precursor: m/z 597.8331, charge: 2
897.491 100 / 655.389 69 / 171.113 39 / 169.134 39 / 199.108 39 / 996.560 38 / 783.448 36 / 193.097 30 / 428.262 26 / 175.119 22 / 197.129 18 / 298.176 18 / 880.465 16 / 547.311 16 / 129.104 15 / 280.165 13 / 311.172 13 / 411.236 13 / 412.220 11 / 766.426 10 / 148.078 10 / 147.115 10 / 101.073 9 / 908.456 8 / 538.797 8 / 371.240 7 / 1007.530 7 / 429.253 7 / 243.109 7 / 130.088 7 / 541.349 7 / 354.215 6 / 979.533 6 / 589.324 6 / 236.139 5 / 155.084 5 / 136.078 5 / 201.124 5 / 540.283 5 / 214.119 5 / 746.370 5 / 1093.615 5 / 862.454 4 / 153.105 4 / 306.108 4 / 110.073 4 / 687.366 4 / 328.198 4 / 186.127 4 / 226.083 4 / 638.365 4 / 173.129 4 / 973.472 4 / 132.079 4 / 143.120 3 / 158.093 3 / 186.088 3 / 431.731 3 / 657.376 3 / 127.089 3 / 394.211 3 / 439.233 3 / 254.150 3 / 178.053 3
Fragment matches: y1 +R at 175.12, y3 +PV at 371.24, y4 +G at 428.26, y5 +I at 541.35, y7 +GG at 655.39, y7(2+) at 328.20, y8 +Q at 783.45, y9 +N at 897.49, y10 +V at 996.56, y11 +P at 1093.62, y11(2+) at 547.31, b2 +TP at 199.11, b3 +V at 298.18, b4 +N at 412.22, b5 +Q at 540.28, y1-17 at 158.09, y3-17 at 354.22, y4-17 at 411.24, y7-17 at 638.37, y8-17 at 766.43, y9-17 at 880.47, y10-17 at 979.53, y11-17(2+) at 538.80, b3-18 at 280.17, b4-18 at 394.21, a2 at 171.11, parent-17(2+) at 589.32, int(PV-28) at 169.13, int(QG) at 186.09, int(PV) at 197.13, int(VN) at 214.12, int(NQ) at 243.11, int(GPV) at 254.15, int(PVN) at 311.17, int(PVNQ) at 439.23
Candidates:
#1 TPVNQGGIGPVR, probability 99%
Mods: none; Molecular formula: C51H87N17O16; Calculated mass: 1193.6517 Da; Error: -0.0 ppm; Matched intensity: 77%; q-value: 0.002; Observed mass: 1193.652 Da; Termini: one end was not made by the enzyme; Residues whose order the peaks leave open: P10-V11

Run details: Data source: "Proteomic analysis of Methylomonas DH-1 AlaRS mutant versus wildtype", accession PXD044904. Sampled organism(s): Methylomonas sp. Conditions of this sample: strain: DH-1; material: cells; medium: nitrate mineral salts medium with 20% methane. Enzyme used for proteolysis: trypsin. The mass spectrometer used was Q Exactive Plus, with HCD as the fragmentation method.